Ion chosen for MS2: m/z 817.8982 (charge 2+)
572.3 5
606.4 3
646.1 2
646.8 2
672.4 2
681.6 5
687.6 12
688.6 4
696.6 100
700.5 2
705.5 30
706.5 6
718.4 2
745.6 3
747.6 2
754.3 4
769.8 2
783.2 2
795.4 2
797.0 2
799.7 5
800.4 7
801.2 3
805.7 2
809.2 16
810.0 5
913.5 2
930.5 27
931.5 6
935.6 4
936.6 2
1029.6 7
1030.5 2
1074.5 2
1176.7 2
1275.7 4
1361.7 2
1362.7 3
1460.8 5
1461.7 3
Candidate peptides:
#1 (cam)-ADVSNRDDVFNAVR - leaning, 80%
#2 AD(cam)VSNRDDVFNAVR - doubtful, 5%
From protein: Diacetyl reductase [(S)-acetoin forming] (butA, P66775); Precursor neutral mass: 1633.782 Da
Fragment assignments, taking the likeliest candidate: y12(2+) (696.6), y6 (705.5), b8 (930.5), parent-H2O(2+) (809.2), y6-H2O or y12-H2O(2+) (687.6), b9 (1029.6), b8 M+1 (931.5), y6 M+1 (706.5), b13 (1460.8), y11-NH3 (1275.7), y8 (935.6), y5 (606.4), b13 M+1 (1461.7), b12 (1361.7), b8-NH3 (913.5), y8 M+1 (936.6), b10 (1176.7), b9 M+1 (1030.5)

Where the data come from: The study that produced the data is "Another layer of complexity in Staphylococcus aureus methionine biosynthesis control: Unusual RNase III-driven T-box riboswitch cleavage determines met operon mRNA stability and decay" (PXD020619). Species of origin: Staphylococcus aureus subsp. aureus str. Newman. The sample: strain: Newman; material: cells; medium: chemically defined medium without methionine; treatment: methionine addition after methionine deprivation; dose: 10 mM methionine; time: 240 min after methionine addition; method: Orbitrap Elite, label-free. Digested with trypsin. The fragmentation method was CID. Fragment masses are of low resolution, good to about 0.5 m/z.